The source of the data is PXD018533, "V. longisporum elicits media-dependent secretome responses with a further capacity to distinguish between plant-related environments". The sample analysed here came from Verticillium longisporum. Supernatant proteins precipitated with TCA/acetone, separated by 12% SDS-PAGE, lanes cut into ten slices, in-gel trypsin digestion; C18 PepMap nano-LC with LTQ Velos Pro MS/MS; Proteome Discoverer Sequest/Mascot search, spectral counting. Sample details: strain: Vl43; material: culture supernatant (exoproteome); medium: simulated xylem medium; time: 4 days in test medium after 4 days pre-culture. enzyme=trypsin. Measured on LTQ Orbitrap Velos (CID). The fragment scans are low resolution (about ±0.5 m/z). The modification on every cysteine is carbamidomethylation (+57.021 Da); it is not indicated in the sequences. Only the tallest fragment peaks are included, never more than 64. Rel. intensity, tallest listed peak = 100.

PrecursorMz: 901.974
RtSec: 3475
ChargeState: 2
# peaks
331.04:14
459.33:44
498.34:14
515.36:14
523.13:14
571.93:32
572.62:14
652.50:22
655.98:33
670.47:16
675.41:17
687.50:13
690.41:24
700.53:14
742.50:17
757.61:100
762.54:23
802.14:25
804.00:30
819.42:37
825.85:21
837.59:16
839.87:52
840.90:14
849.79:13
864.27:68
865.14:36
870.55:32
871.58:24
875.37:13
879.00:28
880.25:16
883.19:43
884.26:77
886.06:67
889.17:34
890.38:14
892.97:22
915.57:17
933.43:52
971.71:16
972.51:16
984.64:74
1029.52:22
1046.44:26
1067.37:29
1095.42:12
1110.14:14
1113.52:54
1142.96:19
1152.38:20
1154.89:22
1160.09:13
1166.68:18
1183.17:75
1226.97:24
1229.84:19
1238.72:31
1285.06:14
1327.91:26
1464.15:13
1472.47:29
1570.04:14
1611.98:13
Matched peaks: {"757.61": "y7", "984.64": "y9", "1113.52": "y10", "933.43": "b8", "459.33": "y4", "819.42": "b7", "870.55": "y8", "1046.44": "b9", "690.41": "b6", "892.97": "prec-H2O^2+", "1029.52": "b9-NH3", "915.57": "b8-H2O", "670.47": "y12^2+", "331.04": "y3", "700.53": "y6"}
Proposed sequence: FSDNLLENLGQLQGVR (confidence 99%)
Theoretical neutral mass: 1801.9323 Da
Explained intensity: 31%
Bonds covered: 8 of 15
Order not fixed by the main ion series: F1-N4, Q11-L12, G14-R16